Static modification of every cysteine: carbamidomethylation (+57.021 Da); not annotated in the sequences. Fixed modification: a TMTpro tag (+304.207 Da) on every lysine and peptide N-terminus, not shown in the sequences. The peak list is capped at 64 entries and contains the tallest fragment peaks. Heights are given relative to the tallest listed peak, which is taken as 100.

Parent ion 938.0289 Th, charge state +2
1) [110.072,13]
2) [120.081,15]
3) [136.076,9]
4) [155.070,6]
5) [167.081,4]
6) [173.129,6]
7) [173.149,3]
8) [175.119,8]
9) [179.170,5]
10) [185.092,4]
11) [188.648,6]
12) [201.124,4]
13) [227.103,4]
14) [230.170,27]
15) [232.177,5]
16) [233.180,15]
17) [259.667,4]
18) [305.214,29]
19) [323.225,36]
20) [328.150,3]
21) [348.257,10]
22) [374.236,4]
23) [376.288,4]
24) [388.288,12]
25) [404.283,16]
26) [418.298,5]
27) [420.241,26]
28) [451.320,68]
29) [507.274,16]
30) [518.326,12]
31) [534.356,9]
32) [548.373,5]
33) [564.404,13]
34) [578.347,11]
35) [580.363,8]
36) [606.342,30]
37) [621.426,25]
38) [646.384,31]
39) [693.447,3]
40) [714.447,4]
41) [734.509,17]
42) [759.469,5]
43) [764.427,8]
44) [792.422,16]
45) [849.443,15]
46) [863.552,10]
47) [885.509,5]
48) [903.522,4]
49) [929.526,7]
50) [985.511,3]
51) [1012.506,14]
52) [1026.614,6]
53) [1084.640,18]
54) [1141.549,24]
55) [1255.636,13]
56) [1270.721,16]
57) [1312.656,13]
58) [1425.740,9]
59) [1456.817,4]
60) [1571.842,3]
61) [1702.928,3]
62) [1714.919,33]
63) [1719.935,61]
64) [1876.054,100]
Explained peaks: [(136.076, "immonium Y"), (305.214, "tag ion"), (420.241, "b1"), (451.320, "y1"), (507.274, "b2"), (564.404, "y2"), (578.347, "a3"), (606.342, "b3"), (621.426, "y3"), (734.509, "y4"), (764.427, "a4"), (792.422, "b4"), (849.443, "b5"), (863.552, "y5"), (1012.506, "b6"), (1026.614, "y6"), (1141.549, "b7")]
Possible sequences:
1. DSVWGYELGLK: firm
Modifications: only the fixed ones; Elemental formula: C75[13C]14H137N15[15N]4O24; Precursor error: -0.1 ppm; Explained intensity: 36%; Cleavages seen: 10 of 10; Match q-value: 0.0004; Observed mass: 1874.043 Da

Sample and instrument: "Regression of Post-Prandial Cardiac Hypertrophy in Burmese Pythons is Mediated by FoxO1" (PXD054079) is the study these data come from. Organism(s): Python bivittatus. Cleaved with trypsin. Instrument for these spectra: Q Exactive HF-X. Charge deconvolution was applied to those fragments whose charge was readable.